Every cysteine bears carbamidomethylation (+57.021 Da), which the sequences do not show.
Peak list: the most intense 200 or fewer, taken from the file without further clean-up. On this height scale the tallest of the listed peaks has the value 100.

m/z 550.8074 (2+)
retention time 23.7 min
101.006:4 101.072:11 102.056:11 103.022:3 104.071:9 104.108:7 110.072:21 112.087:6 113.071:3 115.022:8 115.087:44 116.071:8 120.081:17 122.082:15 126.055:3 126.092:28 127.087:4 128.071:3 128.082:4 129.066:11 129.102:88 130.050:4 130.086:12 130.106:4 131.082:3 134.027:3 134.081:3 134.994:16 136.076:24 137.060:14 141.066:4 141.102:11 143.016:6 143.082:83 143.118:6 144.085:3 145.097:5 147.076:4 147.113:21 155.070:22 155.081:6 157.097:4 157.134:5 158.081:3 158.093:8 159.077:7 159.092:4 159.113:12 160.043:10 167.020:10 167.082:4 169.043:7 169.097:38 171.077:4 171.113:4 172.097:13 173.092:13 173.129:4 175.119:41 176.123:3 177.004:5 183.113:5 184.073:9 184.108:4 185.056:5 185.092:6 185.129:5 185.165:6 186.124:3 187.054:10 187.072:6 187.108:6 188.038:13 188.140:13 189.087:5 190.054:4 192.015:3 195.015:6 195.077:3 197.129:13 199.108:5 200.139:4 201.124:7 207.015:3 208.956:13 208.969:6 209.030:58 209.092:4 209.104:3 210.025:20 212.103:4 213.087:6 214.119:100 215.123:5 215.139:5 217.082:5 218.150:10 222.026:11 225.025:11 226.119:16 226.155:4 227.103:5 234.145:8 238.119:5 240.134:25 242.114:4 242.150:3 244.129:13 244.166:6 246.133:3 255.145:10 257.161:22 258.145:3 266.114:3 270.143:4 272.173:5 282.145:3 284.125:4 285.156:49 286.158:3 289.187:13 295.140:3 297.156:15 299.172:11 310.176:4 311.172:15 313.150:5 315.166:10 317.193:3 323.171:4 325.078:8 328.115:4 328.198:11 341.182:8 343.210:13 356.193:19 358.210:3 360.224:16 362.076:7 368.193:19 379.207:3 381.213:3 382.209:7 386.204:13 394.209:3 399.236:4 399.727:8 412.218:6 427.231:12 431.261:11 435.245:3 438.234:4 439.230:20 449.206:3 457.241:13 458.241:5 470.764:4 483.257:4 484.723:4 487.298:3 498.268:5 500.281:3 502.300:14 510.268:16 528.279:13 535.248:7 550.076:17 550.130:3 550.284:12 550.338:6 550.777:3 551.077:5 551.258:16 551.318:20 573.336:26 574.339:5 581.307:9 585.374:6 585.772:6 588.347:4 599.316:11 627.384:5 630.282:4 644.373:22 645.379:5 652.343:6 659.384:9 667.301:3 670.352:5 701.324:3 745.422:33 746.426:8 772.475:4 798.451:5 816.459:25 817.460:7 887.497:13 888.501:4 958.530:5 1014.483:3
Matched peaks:
147.113 → y1 +K
218.150 → y2 +A
289.187 → y3 +A
360.224 → y4 +A
431.261 → y5 +A
502.300 → y6 +A
573.336 → y7 +A
644.373 → y8 +A
745.422 → y9 +T
816.459 → y10 +A
887.497 → y11 +A
958.530 → y12 +A
143.082 → b2 +AA
214.119 → b3 +A
285.156 → b4 +A
356.193 → b5 +A
457.241 → b6 +T
528.279 → b7 +A
599.316 → b8 +A
670.352 → b9 +A
129.102 → y1-H2O
130.086 → y1-NH3
200.139 → y2-H2O
201.124 → y2-NH3
798.451 → y10-H2O
399.727 → y10-H2O²⁺
435.245 → y11-H2O²⁺
470.764 → y12-H2O²⁺
439.230 → b6-H2O
510.268 → b7-H2O
581.307 → b8-H2O
652.343 → b9-H2O
115.087 → a2
186.124 → a3
257.161 → a4
328.198 → a5
500.281 → a7
226.119 → AAT-H2O internal
244.129 → AAT internal
315.166 → AAAT internal
130.106 → y1-H2O M+1
144.085 → b2 M+1
215.123 → b3 M+1
286.158 → b4 M+1
458.241 → b6 M+1
574.339 → y7 M+1
645.379 → y8 M+1
746.426 → y9 M+1
817.460 → y10 M+1
888.501 → y11 M+1
Candidate: AAAAATAAAAAAAK
Confidence in the match: almost certain
Modified residues: none; Formula: C46H81N15O16; Monoisotopic mass: 1099.5986 Da; Precursor mass error: +1.5 ppm; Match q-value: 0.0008; Measured neutral mass: 1099.600 Da

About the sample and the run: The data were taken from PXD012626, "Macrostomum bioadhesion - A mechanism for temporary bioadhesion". The sample material stems from Macrostomum lignano. The sample: strain: DV1. Proteins were subjected to digestion with trypsin. Peptides were fragmented with HCD and the spectra were recorded on Q Exactive.